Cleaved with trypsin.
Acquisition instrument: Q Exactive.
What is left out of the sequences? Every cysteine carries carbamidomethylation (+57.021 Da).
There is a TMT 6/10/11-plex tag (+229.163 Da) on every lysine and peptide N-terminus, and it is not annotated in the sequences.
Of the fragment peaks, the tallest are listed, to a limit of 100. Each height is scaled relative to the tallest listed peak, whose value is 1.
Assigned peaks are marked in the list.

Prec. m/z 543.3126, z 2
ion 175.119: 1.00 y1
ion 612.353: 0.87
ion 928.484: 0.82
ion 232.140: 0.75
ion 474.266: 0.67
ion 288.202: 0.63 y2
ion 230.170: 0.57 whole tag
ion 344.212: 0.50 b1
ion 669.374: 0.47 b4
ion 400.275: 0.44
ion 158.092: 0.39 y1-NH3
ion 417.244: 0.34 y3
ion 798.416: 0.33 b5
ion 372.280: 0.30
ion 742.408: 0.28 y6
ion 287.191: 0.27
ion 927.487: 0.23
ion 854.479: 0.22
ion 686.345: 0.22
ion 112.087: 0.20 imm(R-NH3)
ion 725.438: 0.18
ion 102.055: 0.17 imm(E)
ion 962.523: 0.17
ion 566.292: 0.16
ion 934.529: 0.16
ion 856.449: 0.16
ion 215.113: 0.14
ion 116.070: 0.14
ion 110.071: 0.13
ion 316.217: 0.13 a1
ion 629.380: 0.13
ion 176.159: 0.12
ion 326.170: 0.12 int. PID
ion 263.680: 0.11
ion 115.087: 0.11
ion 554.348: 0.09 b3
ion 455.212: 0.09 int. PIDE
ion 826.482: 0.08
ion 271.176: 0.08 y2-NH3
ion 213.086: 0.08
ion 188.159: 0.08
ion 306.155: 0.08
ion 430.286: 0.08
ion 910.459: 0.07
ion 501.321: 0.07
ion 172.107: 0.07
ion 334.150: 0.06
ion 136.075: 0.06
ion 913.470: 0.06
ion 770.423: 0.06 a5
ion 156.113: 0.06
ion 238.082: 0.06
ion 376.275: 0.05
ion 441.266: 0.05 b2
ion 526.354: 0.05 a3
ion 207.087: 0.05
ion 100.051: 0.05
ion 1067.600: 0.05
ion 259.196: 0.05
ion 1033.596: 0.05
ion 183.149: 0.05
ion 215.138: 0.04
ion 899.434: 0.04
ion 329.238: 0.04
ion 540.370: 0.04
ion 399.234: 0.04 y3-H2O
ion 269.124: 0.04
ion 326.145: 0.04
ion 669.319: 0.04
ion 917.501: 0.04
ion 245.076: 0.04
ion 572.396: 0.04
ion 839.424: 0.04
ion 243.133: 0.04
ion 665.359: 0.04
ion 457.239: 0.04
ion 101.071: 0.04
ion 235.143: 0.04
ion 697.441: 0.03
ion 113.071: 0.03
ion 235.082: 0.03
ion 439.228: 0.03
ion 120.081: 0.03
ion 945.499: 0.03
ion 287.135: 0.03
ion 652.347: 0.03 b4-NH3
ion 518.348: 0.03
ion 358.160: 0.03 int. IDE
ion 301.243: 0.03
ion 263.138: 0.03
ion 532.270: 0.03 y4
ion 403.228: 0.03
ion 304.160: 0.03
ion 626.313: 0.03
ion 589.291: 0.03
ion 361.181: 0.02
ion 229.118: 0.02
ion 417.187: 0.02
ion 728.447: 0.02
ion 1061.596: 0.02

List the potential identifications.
{"NPIDELR": 0.99}

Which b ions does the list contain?
b1, b2, b3, b4 and b5.